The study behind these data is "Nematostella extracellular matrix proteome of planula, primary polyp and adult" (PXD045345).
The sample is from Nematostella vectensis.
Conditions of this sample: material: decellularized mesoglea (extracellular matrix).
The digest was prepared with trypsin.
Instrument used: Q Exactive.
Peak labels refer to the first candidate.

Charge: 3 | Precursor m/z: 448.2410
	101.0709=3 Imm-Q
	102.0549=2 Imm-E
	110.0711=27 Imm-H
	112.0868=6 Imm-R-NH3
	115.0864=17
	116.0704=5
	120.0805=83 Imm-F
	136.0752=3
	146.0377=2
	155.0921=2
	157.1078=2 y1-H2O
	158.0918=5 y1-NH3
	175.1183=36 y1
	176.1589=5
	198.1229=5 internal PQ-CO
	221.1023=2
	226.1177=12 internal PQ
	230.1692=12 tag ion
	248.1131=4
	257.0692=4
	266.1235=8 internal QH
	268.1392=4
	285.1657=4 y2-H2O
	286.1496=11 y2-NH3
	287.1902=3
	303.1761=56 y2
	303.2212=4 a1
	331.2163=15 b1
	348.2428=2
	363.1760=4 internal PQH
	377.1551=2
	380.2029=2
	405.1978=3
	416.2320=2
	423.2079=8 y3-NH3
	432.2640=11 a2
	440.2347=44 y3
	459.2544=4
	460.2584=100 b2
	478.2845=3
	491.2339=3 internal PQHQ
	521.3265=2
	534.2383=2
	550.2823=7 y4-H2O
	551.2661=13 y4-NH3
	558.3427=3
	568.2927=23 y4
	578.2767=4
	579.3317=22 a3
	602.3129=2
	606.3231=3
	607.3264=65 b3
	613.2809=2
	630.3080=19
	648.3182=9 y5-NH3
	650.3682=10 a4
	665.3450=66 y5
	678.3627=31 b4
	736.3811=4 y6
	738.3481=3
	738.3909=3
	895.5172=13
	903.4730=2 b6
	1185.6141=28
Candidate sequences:
1) (+229.16)-TEFAPQHQR: near certain, 99%
Theoretical neutral mass: 1341.6992 Da | Explained intensity: 82% | Backbone bonds with an ion: 8 of 8 | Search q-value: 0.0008 | Taxon: Nematostella vectensis | Neutral mass: 1341.701 Da